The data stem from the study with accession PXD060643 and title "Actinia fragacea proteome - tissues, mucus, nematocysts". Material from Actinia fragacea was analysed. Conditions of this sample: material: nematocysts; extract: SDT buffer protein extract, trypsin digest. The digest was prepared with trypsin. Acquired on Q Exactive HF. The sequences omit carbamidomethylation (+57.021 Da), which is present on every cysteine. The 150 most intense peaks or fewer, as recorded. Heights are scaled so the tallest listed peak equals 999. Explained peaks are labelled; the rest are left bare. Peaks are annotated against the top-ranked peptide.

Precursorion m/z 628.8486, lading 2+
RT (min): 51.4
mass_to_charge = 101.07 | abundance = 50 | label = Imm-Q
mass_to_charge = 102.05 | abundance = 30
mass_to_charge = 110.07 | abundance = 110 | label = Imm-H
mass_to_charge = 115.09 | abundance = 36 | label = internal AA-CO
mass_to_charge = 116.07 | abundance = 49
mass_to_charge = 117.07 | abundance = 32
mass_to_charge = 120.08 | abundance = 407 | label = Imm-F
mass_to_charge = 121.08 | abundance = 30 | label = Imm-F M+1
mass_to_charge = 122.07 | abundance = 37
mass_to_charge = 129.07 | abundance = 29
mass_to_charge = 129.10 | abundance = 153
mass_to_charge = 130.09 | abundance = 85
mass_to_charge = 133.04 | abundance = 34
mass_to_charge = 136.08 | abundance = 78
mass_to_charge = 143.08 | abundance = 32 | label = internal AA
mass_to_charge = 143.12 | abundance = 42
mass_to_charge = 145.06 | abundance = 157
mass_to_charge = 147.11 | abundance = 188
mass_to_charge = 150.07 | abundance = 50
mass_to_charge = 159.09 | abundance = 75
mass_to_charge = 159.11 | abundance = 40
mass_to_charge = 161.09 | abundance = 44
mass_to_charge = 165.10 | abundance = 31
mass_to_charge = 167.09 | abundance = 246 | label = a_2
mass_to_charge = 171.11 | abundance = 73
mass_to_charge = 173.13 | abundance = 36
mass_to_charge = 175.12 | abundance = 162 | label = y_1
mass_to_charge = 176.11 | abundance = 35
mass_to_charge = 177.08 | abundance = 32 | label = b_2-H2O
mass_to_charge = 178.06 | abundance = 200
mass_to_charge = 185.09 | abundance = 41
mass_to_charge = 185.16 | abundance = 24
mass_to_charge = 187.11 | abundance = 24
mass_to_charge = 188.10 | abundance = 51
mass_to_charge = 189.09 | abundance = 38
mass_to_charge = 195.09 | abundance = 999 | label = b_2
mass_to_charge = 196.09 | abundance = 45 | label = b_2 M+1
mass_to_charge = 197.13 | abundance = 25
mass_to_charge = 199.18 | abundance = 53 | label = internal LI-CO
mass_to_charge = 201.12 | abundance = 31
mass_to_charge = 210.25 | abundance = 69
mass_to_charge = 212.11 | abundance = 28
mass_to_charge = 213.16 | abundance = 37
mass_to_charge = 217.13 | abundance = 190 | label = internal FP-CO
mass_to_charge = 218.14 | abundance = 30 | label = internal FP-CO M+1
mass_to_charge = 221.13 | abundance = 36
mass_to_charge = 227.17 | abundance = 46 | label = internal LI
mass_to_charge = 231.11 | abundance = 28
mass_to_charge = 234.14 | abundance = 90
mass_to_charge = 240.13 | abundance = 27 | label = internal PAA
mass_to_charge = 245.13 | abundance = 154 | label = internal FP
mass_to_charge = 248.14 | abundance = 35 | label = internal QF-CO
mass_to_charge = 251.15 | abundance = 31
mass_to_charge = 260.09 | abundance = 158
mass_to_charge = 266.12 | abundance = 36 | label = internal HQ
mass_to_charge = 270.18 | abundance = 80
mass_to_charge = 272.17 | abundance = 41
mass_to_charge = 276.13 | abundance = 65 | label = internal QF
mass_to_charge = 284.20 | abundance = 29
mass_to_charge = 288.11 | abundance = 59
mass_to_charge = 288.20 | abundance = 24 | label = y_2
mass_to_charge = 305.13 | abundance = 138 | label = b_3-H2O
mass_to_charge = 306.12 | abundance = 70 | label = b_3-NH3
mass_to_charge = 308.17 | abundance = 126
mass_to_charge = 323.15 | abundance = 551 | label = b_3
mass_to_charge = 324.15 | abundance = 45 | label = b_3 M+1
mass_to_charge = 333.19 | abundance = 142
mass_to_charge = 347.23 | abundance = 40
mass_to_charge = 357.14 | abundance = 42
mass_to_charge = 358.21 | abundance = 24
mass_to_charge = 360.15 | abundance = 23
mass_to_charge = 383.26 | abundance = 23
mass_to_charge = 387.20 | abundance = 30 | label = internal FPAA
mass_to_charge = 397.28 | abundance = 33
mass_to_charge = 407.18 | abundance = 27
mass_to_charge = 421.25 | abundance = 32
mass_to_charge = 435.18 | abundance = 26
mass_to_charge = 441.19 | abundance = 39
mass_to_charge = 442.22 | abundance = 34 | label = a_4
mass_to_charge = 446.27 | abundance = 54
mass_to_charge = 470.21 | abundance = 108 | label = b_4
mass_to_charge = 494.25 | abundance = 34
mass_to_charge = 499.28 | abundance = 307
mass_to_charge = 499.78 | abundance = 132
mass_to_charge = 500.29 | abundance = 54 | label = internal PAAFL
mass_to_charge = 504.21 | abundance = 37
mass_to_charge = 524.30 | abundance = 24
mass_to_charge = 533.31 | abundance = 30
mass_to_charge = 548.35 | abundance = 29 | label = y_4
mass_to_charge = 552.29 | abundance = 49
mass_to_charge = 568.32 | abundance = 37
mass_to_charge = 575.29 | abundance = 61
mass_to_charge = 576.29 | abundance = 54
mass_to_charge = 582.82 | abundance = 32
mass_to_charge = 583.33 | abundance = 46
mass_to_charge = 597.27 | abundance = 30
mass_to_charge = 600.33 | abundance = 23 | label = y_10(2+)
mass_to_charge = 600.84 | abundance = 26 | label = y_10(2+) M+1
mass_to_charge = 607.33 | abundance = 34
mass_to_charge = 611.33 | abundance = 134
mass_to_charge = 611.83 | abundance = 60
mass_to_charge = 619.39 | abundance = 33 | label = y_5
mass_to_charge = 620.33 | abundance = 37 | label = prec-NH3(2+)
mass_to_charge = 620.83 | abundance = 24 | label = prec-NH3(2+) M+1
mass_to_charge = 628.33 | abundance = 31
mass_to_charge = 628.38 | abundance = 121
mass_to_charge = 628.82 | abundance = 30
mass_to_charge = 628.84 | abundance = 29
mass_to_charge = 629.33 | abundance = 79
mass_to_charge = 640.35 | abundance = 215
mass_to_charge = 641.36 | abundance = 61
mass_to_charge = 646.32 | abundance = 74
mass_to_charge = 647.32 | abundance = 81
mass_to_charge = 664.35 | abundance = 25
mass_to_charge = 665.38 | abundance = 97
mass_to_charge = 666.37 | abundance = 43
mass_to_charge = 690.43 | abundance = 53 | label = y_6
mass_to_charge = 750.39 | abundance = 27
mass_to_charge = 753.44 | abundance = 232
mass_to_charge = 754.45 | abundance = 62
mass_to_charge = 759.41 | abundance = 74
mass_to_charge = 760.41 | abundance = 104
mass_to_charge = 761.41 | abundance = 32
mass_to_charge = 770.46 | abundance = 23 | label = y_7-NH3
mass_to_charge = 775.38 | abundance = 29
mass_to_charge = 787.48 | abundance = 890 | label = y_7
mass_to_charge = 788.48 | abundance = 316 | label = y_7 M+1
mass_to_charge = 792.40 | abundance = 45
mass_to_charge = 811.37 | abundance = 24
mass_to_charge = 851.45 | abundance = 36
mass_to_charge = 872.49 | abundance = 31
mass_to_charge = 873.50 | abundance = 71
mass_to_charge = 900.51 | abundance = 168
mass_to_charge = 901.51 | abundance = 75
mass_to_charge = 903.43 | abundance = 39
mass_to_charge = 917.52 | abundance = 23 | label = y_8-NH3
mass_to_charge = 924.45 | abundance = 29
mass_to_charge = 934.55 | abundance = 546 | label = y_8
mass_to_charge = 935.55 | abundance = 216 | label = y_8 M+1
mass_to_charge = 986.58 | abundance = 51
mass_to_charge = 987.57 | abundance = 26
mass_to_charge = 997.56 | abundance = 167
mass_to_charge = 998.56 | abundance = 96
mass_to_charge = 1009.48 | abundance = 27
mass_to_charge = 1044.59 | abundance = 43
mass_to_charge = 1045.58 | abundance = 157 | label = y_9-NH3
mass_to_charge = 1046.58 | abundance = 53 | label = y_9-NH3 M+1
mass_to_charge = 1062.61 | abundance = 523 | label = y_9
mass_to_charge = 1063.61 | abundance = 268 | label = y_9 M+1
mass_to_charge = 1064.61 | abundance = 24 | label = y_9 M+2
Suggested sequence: GHQFPAAFLIR
Match confidence: confident, 99%
Molecular formula: C60H89N17O13 | Precursor error: +0.1 ppm | Intensity explained: 52% | Backbone bonds with an ion: 9 of 10 | Protein: Aminopeptidase W07G4.4 (LOC116302420, A0A6P8IMG4)